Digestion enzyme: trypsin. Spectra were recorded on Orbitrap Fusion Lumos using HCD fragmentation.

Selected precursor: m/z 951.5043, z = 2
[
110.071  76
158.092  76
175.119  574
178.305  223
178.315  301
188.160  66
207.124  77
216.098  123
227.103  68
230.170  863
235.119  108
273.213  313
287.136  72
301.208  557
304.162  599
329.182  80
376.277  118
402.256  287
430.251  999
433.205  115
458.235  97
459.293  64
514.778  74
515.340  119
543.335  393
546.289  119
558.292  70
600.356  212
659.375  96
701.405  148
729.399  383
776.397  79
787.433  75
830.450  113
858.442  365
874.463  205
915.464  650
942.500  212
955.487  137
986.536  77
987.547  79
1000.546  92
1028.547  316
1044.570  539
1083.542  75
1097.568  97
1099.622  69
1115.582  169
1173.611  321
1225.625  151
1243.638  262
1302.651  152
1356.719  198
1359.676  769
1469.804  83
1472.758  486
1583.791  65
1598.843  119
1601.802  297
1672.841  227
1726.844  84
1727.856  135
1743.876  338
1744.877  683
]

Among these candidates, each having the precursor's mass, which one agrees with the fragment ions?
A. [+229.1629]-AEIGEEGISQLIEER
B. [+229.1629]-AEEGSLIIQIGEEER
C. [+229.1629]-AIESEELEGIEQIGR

A. Compare the matched b and y ions: 27 for A, 10 for B and 6 for C.

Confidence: firm
Annotation: y1 = 175.12, y2 = 304.16, y3 = 433.21, y4 = 546.29, y5 = 659.38, y6 = 787.43, y7 = 874.46, y8 = 987.55, y9 = 1044.57, y10 = 1173.61, y11 = 1302.65, y12 = 1359.68, y13 = 1472.76, y14 = 1601.80, b1 = 301.21, b2 = 430.25, b3 = 543.34, b4 = 600.36, b5 = 729.40, b6 = 858.44, b7 = 915.46, b8 = 1028.55, b9 = 1115.58, b10 = 1243.64, b11 = 1356.72, b12 = 1469.80, b13 = 1598.84, y1-NH3 = 158.09, y2-NH3 = 287.14, y14-H2O = 1583.79, b9-H2O = 1097.57, b10-H2O = 1225.63, a1 = 273.21, a2 = 402.26, a3 = 515.34, a5 = 701.41, a6 = 830.45, a8 = 1000.55, prec-H2O^2 = 942.50, SQ internal = 216.10, ISQ internal = 329.18, intact tag = 230.17